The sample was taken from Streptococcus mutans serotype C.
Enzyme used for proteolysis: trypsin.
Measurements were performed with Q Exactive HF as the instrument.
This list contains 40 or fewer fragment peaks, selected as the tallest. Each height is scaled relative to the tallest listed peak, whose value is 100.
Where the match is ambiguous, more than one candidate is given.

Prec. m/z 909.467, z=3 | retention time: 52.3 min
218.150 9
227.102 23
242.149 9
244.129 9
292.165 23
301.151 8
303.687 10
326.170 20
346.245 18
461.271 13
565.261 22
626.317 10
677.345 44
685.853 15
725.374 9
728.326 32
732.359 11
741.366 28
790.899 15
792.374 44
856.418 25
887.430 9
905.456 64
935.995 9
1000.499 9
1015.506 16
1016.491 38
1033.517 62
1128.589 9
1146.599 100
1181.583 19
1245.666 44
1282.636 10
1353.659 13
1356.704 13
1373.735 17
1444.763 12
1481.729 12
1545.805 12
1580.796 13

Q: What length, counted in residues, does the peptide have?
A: Length: 24 residues.

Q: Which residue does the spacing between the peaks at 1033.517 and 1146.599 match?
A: Gap of 113.082 observed, consistent with residue mass 113.084 for leucine or isoleucine (L/I).

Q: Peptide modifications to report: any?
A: No reportable modification.

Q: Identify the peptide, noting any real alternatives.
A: SAYKDYKPEVTAQVIQLDSEDKAK 0.99

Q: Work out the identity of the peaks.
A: 218.150 [y(2)]; 346.245 [y(3)]; 461.271 [y(4)]; 677.345 [y(6)]; 792.374 [y(7)]; 905.456 [y(8)]; 1033.517 [y(9)]; 1146.599 [y(10)]; 1245.666 [y(11)]; 1373.735 [y(12)]; 1444.763 [y(13)]; 1545.805 [y(14)]; 935.995 [y(17)²⁺]; 565.261 [b(5)]; 728.326 [b(6)]; 856.418 [b(7)]; 1181.583 [b(10)]; 1282.636 [b(11)]; 1353.659 [b(12)]; 1481.729 [b(13)]; 741.366 [b(13)²⁺]; 1580.796 [b(14)]; 790.899 [b(14)²⁺]; 1015.506 [y(9)-H2O]; 1016.491 [y(9)-NH3]; 1128.589 [y(10)-H2O]; 1356.704 [y(12)-NH3]; 732.359 [b(13)-H2O²⁺]; 227.102 [internal PE]; 242.149 [internal IQ]; 244.129 [internal KD]; 292.165 [internal YK]; 301.151 [internal TAQ]; 326.170 [internal PEV]; 626.317 [internal PEVTAQ]

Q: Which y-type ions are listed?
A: y2, y3, y4, y6, y7, y8, y9, y10, y11, y12, y13, y14 and y17.

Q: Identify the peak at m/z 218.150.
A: What appears at m/z 218.150 is y(2), namely the last 2 residues (AK), charge 1+.

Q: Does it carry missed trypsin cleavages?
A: 2: after K4 and K22.

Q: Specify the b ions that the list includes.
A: b5, b6, b7, b10, b11, b12, b13 and b14.